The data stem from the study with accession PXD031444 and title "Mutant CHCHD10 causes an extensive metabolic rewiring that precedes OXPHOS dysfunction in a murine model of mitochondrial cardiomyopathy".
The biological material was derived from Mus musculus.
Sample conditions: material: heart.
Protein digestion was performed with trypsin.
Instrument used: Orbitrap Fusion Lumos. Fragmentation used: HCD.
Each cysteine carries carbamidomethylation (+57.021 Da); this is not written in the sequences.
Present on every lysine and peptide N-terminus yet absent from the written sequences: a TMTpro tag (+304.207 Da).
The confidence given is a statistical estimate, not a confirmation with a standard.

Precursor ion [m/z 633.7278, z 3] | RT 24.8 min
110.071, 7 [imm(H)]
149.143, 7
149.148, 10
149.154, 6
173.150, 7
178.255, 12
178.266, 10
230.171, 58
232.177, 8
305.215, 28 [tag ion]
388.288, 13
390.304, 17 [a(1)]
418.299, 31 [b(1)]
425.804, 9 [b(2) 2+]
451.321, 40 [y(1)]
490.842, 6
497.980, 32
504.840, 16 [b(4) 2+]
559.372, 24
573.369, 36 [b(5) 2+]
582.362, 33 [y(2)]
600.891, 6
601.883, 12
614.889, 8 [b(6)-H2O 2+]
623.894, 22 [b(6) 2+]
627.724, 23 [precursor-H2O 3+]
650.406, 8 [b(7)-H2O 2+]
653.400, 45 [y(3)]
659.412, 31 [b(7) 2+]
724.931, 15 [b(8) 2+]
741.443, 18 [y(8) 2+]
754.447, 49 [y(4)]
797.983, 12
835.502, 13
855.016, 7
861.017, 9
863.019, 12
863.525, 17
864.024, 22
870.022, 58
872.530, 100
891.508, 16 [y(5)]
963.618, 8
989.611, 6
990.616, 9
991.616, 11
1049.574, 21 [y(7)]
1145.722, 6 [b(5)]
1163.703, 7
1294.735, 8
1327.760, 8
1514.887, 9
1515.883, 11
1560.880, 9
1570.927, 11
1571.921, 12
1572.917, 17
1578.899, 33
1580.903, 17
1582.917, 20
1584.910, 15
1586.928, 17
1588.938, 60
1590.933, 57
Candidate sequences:
* IKGTHTAMK	0.99
Share of listed intensity explained: 37%
Bonds covered: 7 of 8
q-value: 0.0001
Residues whose order the peaks leave open: G3-T4